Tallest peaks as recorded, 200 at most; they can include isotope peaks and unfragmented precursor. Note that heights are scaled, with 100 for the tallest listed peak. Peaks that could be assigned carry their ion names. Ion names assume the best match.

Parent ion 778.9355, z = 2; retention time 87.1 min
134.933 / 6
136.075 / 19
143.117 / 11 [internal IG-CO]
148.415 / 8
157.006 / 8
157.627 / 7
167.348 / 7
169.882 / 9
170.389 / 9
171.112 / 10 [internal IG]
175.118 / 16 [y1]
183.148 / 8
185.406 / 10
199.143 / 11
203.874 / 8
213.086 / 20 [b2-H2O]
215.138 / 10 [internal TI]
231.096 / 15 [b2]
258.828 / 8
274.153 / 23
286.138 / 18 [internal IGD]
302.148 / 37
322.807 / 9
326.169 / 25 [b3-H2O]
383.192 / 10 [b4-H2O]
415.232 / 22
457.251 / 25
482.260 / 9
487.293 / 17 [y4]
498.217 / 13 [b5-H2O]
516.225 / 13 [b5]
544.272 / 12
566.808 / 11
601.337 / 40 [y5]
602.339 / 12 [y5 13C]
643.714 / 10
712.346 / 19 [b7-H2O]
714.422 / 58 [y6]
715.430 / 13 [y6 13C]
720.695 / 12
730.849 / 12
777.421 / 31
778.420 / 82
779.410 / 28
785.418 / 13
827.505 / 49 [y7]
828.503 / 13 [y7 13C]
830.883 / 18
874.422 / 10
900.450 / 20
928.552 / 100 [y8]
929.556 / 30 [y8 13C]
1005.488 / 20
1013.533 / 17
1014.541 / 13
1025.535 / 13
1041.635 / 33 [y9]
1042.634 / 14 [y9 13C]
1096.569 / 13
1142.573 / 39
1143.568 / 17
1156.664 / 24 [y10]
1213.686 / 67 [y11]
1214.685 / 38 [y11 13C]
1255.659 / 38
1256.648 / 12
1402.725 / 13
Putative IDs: {"ETIGDLTILNAQLR": "99%"}
PTMs: none
Formula: C67H117N19O23
Precursor error: -0.3 ppm
Bond coverage: 10 of 13
Source protein: Contactin-2 (CNTN2, Q02246)
Observed mass: 1555.856 Da

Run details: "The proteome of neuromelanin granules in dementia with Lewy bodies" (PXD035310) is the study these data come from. This one is from Homo sapiens. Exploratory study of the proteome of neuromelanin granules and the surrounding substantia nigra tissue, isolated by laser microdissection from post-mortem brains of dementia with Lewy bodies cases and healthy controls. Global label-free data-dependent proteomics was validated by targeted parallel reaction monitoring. The protein sample was treated with trypsin for digestion. Instrument: Orbitrap Fusion Lumos (fragmentation by HCD).